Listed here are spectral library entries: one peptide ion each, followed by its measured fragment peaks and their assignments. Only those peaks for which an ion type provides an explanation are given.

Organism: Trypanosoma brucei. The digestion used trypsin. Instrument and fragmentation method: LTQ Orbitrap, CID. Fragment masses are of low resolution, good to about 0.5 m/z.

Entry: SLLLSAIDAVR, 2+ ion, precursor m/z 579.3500
```
175.0 : 0.13 = y1,
201.3 : 0.14 = b2,
274.4 : 0.23 = y2,
314.3 : 0.13 = b3,
345.2 : 0.70 = y3,
427.4 : 0.20 = b4,
460.5 : 0.46 = y4,
479.3 : 0.25 = y9^2,
514.3 : 0.36 = b5,
556.4 : 0.18 = y5-NH3,
570.4 : 0.14 = precursor-H2O^2,
573.4 : 0.15 = y5,
644.4 : 0.82 = y6,
698.6 : 0.24 = b7,
731.5 : 1.00 = y7,
732.6 : 0.21 = y7 M+1,
813.3 : 0.09 = b8,
844.4 : 0.28 = y8,
884.6 : 0.10 = b9,
957.7 : 0.71 = y9,
965.5 : 0.12 = b10-H2O,
983.4 : 0.20 = b10
```
Reliability: secure

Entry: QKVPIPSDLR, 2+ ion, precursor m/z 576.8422
```
239.2 : 0.04 = b2-H2O,
257.3 : 0.03 = b2,
288.3 : 0.38 = y2,
338.2 : 0.05 = b3-H2O,
339.2 : 0.09 = b3-NH3,
356.3 : 0.13 = b3,
357.3 : 0.02 = b3 M+1,
549.4 : 0.14 = b5-NH3,
550.4 : 0.03 = b5-NH3 M+1,
568.1 : 1.00 = precursor-H2O^2,
797.4 : 0.34 = y7,
798.5 : 0.10 = y7 M+1,
847.5 : 0.16 = b8-H2O,
848.4 : 0.32 = b8-NH3,
849.4 : 0.04 = b8-NH3 M+1,
865.5 : 0.08 = b8,
866.4 : 0.05 = b8 M+1,
896.5 : 0.08 = y8,
897.6 : 0.04 = y8 M+1
```
Reliability: secure

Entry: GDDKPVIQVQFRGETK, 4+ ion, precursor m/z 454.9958
```
173.1 : 0.02 = b2,
248.1 : 0.02 = y2,
359.1 : 0.08 = y3-H2O or y9-H2O^3,
363.2 : 0.10 = b7^2,
369.3 : 0.04 = y6^2,
402.9 : 0.10 = y10^3,
427.3 : 0.08 = b8^2,
433.1 : 0.17 = y7^2,
482.8 : 0.28 = y8^2,
538.3 : 0.16 = y9-NH3^2 or y9-H2O^2,
547.0 : 1.00 = y9^2,
549.2 : 0.72 = y14^3,
603.6 : 0.10 = y10^2,
612.3 : 0.18 = b6,
613.4 : 0.04 = b6 M+1,
725.4 : 0.04 = b7,
726.4 : 0.01 = b7 M+1
```
Reliability: secure

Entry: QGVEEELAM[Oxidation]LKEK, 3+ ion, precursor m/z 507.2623
```
268.2 : 0.08 = b3-NH3,
396.2 : 0.12 = b4-H2O,
404.3 : 0.06 = y3,
424.8 : 0.49 = y7^2,
489.2 : 0.67 = y8^2,
554.0 : 0.87 = y9^2,
609.3 : 0.28 = y10-H2O^2,
618.5 : 1.00 = y10^2,
654.3 : 0.43 = b6-H2O,
655.4 : 0.19 = b6-H2O M+1,
664.4 : 0.15 = y5,
678.5 : 0.28 = b12-H2O^2,
687.5 : 0.33 = b12^2 or y12-H2O^2,
696.5 : 0.17 = y12^2,
735.4 : 0.11 = y6,
736.4 : 0.06 = y6 M+1
```
Reliability: secure